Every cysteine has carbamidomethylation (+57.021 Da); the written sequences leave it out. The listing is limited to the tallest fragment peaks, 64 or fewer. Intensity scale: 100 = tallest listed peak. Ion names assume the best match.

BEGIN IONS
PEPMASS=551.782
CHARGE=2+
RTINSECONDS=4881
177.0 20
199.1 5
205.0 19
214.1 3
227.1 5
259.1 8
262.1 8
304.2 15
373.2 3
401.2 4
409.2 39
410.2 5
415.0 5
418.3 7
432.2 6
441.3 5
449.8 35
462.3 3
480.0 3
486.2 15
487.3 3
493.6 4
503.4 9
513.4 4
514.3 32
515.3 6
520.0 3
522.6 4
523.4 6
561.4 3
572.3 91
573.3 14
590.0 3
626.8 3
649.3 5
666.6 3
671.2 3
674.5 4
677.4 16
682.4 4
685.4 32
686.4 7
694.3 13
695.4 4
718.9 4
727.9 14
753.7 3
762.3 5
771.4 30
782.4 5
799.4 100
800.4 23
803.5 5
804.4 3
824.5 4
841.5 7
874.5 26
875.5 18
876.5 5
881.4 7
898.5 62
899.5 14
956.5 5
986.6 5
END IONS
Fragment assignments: 177.0 a2, 205.0 b2, 262.1 y2, 304.2 b3, 401.2 b4-NH3, 409.2 y3, 410.2 y3 isotope, 418.3 b4, 449.8 y7^2+, 503.4 a5, 513.4 b5-H2O, 514.3 b5-NH3 or y8-H2O^2+, 523.4 y8^2+, 572.3 y4, 573.3 y4 isotope, 677.4 b6-NH3, 685.4 y5, 686.4 y5 isotope, 694.3 b6, 695.4 b6 isotope, 782.4 y6-NH3, 799.4 y6, 800.4 y6 isotope, 824.5 b7-NH3, 841.5 b7, 881.4 y7-NH3, 898.5 y7, 899.5 y7 isotope, 956.5 b8
Interpretation: GFVNLYFDK
P(correct): 0.99
PTMs: none
Formula: C54H75N11O14
Calculated monoisotopic mass: 1101.5495 Da
Explained intensity: 73%
From protein: DUF1410 domain-containing protein (mhp447, Q600K8)
Position in protein: 2802-2810
Observed mass: 1101.549 Da
Order taken from the database: none

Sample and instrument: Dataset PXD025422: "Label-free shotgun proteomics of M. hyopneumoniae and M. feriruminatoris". Species listed for the study: Mesomycoplasma hyopneumoniae 232 and Mycoplasma feriruminatoris. Sample conditions: strain: 232; material: cells; medium: Hayflick medium without glucose with 0.5% sodium pyruvate; time: 48 h growth. Proteolysis: trypsin. The mass spectrometer used was LTQ Orbitrap Velos, with CID as the fragmentation method. Fragment masses are of low resolution, good to about 0.5 m/z.